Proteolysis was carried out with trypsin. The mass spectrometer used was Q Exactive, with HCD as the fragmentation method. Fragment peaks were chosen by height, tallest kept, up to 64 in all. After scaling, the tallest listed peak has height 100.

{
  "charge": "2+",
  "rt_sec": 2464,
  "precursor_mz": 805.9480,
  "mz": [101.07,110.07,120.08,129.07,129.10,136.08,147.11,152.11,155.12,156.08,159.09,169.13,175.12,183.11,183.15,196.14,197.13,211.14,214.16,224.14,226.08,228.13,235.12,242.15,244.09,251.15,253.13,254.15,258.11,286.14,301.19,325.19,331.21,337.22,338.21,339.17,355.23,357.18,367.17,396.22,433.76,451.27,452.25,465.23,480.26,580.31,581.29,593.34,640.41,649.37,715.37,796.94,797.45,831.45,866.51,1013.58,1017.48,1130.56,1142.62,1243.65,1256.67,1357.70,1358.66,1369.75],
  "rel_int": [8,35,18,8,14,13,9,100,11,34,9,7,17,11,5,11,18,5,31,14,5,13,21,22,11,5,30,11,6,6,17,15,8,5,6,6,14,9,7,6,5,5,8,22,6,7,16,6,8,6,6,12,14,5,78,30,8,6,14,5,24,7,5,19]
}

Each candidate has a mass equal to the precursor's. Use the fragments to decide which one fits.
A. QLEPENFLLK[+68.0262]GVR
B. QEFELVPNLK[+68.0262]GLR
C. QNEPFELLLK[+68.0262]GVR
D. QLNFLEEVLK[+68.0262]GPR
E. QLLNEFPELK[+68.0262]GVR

Pick E, QLLNEFPELK[+68.0262]GVR.

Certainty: 99%
Assigned peaks: 866.51 y7; 214.16 a2; 1013.58 y8; 1256.67 y10; 242.15 b2; 1369.75 y11; 120.08 imm F; 175.12 y1; 581.29 b5-17; 224.14 b2-18; 1142.62 y9; 797.45 prec-18^2 M+1; 355.23 b3; 228.13 internal-LN; 796.94 prec-18^2; 244.09 internal-NE; 254.15 internal-K[+68.0262]G; 357.18 internal-LNE; 331.21 y3; 452.25 b4-17; 101.07 a1; 640.41 y5; 580.31 b5-18; 338.21 b3-17; 339.17 internal-LNE-18; 433.76 y7^2; 226.08 internal-NE-18; 337.22 b3-18; 451.27 b4-18